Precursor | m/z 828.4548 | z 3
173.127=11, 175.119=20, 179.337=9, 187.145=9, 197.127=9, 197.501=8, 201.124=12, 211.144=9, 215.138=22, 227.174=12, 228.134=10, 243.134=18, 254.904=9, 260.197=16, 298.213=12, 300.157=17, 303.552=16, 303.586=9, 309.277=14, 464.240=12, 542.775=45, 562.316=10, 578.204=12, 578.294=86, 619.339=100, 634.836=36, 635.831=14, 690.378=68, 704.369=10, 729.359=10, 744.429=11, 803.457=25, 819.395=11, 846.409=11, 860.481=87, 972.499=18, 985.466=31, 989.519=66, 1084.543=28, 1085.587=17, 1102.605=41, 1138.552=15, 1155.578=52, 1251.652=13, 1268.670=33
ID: LSNNPLM(+15.99)AAGVALLLEGLAGNTSLK - 0.99
Mods: oxidation on M7
Calculated monoisotopic mass: 2482.3465 Da
Error: -1.6 ppm
Protein: NLR family member X1 (NLRX1, A7MB19)
Position in protein: 784-808
Neutral mass: 2482.343 Da
Annotated peaks: a2 (173.127) | b2 (201.124) | int PL (211.144) | int LE-CO (215.138) | int LL (227.174) | int AGV (228.134) | int LE (243.134) | y2 (260.197) | int ALL (298.213) | int LEG (300.157) | y5 (562.316) | y6 (619.339) | y7 (690.378) | y8 (803.457) | y9 (860.481) | y10-NH3 (972.499) | b10 (985.466) | y10 (989.519) | b11 (1084.543) | y11-NH3 (1085.587) | y11 (1102.605) | b12-NH3 (1138.552) | b12 (1155.578) | b13-NH3 (1251.652) | b13 (1268.670)

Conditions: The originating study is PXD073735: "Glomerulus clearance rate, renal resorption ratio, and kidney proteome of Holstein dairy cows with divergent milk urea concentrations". The analysed material came from Bos taurus. Sample conditions: strain: German Holstein; material: kidney cortex and medulla; medium: total mixed ration, 15% crude protein. Cleavage enzyme: trypsin. Data were collected on Q Exactive HF.